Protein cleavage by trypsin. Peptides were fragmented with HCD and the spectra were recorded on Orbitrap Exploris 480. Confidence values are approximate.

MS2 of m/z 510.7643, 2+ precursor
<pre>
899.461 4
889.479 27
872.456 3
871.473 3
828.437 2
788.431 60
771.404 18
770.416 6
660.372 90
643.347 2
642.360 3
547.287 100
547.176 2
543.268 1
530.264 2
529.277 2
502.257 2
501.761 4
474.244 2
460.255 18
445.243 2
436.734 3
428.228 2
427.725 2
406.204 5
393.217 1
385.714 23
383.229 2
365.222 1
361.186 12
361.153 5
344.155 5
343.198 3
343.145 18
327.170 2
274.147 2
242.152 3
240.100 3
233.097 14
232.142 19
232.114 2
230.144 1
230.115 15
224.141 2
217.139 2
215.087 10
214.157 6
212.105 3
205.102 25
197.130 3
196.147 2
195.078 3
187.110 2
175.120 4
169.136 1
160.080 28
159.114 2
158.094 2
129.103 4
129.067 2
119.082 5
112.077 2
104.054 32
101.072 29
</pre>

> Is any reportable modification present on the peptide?
No, none to report.

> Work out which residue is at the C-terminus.
Arginine, written R.

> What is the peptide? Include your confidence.
  MTQLSVEGR, almost certain, 99%

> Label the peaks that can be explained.
y5 547.29 | y6 660.37 | y7 788.43 | immonium M 104.05 | immonium Q 101.07 | y8 889.48 | a2 205.10 | y7-H2O 2+ 385.71 | y2 232.14 | b3-H2O 343.15 | y7-NH3 771.40 | y4 460.26 | int. TQ 230.12 | b2 233.10 | y3 361.19 | b2-H2O 215.09 | int. QL-CO 214.16 | y7-H2O 770.42 | b3 361.15 | y3-NH3 344.16 | y1 175.12 | p-H2O 2+ 501.76 | y8-NH3 872.46 | int. TQ-H2O 212.11 | int. QL 242.15 | y6-H2O 642.36 | y8-NH3 2+ 436.73 | int. TQL 343.20 | y8-H2O 871.47 | b4 474.24 | y8 2+ 445.24 | y5-H2O 529.28 | y5 2+ 274.15 | y6-NH3 643.35 | int. SV 187.11 | y1-NH3 158.09 | y5-NH3 530.26 | int. SV-CO 159.11 | b5-H2O 543.27

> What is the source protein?
TolC family protein (C3Y92_01715, A0A4P6HH02, Solidesulfovibrio carbinolicus), residues 443 to 451.

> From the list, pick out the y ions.
y1, y2, y3, y4, y5, y6, y7 and y8.